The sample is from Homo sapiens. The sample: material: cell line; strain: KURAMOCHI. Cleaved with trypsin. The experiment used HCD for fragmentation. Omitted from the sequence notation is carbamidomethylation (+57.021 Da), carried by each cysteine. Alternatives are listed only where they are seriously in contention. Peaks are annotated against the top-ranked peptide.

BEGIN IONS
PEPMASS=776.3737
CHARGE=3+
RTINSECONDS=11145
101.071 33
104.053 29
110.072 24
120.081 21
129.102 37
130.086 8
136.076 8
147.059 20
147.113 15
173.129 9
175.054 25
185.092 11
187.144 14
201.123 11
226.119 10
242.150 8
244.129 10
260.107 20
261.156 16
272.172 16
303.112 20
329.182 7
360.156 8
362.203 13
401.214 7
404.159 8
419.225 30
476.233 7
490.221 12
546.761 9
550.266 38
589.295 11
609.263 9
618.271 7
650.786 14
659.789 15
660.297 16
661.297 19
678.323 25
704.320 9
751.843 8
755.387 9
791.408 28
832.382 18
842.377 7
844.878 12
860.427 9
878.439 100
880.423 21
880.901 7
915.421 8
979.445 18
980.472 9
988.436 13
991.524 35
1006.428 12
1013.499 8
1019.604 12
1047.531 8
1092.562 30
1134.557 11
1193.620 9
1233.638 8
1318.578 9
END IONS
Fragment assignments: y8 at 878.439, y5 at 550.266, y1-H2O at 129.102, y9 at 991.524, imm. Q at 101.071, y10 at 1092.562, y4 at 419.225, imm. M at 104.053, y7 at 791.408, b1 at 175.054, y6 at 678.323, b15-H2O++ at 880.423, imm. F at 120.081, int(QM) at 260.107, b2 at 303.112, a1 at 147.059, y6-NH3 at 661.297, b11-H2O++ 13C at 660.297, y2 at 261.156, y1 at 147.113, b11-H2O++ at 659.789, y3 at 362.203, b8 at 1006.428, int(IS) at 201.123, y2-NH3 at 244.129, y11 at 1193.620, b11-H2O at 1318.578, y8-H2O at 860.427, int(IS-CO) at 173.129, b10-H2O++ at 609.263, y1-NH3 at 130.086, int(PFD) at 360.156, b3 at 404.159, int(LQ) at 242.150, b10++ at 618.271, int(SLQ) at 329.182, y4-H2O at 401.214
Proposed sequence: (+43.01)-MQTDKPFDQTTISLQMGTNK
Conf.: 0.99
Mods: carbamylation on the N-terminus; Precursor error: +2.5 ppm; Share of listed intensity explained: 71%; Organism: Homo sapiens; Order not shown by the fragments: D4-D8